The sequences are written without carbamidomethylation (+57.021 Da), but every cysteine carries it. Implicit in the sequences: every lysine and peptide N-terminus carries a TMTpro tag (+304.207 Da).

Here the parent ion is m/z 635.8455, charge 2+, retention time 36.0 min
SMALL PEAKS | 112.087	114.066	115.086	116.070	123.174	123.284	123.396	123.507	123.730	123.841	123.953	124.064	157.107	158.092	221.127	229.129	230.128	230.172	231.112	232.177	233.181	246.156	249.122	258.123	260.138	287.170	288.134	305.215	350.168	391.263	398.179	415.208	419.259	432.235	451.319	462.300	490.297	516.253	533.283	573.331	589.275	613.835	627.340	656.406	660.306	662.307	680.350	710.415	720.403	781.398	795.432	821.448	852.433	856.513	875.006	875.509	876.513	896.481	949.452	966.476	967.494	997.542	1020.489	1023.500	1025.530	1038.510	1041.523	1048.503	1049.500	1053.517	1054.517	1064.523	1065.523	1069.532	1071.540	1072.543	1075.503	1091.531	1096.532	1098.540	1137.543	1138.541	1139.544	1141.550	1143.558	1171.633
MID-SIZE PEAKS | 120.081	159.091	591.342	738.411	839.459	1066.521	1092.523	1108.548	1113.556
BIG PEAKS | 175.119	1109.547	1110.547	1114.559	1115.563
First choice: NATFTWAR
Conf.: firm, 99%
Modifications: only the fixed ones | Monoisotopic mass: 1269.6791 Da | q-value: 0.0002 | Order not fixed by the main ion series: none
Fragment annotation: y1 175.119; imm(W) 159.091; b5 839.459; b4 738.411; b3 591.342; imm(F) 120.081; y7 852.433; b5-H2O 821.448; y1-NH3 158.092; y2-NH3 229.129; y3-NH3 415.208; b2 490.297; b1 419.259; y2 246.156; y5 680.350; y3 432.235; b3-H2O 573.331; y6 781.398; whole tag 305.215; a4 710.415; y4 533.283; imm(R-NH3) 112.087; prec-NH3++ 627.340; b4-H2O 720.403; y4-NH3 516.253; internal-TFT 350.168; a6 997.542; a1 391.263; y1-H2O 157.107; b6 1025.530; a2 462.300

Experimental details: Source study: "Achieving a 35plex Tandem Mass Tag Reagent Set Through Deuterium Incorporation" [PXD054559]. Material from Homo sapiens was analysed. Sample details: material: cells. Peptides were generated by digestion with trypsin. Fragmented by HCD.